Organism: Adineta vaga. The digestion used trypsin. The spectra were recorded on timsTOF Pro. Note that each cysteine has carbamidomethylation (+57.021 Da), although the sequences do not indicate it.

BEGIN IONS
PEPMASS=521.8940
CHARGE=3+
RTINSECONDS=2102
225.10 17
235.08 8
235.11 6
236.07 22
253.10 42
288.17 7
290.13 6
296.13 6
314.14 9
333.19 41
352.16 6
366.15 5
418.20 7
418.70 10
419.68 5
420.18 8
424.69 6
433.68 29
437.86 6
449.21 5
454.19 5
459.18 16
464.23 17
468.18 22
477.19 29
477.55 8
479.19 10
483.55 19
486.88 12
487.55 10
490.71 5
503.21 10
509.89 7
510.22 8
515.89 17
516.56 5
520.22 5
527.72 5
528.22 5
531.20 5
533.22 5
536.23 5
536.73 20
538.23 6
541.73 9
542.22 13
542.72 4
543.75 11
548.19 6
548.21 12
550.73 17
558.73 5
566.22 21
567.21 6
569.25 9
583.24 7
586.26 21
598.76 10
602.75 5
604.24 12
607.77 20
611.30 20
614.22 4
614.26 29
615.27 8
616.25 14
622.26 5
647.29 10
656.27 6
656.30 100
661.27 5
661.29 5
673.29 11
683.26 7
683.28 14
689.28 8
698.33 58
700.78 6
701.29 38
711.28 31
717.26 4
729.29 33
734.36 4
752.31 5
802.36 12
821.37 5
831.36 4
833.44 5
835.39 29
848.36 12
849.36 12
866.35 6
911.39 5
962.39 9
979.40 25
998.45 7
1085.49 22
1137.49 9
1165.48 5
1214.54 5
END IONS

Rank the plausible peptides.
1. DHPESYHSFMWK: 0.99

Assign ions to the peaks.
225.10 → a_2
235.08 → b_2-H2O
253.10 → b_2
296.13 → int(PES-H2O)
314.14 → int(PES)
333.19 → y_2
366.15 → int(SFM)
418.20 → y_6²⁺
433.68 → b_7²⁺
437.86 → y_10³⁺
464.23 → y_3
468.18 → b_8-H2O²⁺
477.19 → b_8²⁺
479.19 → b_4
483.55 → y_11³⁺
503.21 → int(HSFM)
515.89 → prec-H2O³⁺
538.23 → a_5
541.73 → b_9-H2O²⁺
548.21 → b_5-H2O
550.73 → b_9²⁺
566.22 → b_5
598.76 → y_9-H2O²⁺
607.77 → y_9²⁺
611.30 → y_4
614.26 → int(PESYH)
616.25 → b_10²⁺
647.29 → y_10-H2O²⁺
656.30 → y_10²⁺
698.33 → y_5
701.29 → a_6
711.28 → b_6-H2O
729.29 → b_6
835.39 → y_6
866.35 → b_7
998.45 → y_7
1085.49 → y_8
1214.54 → y_9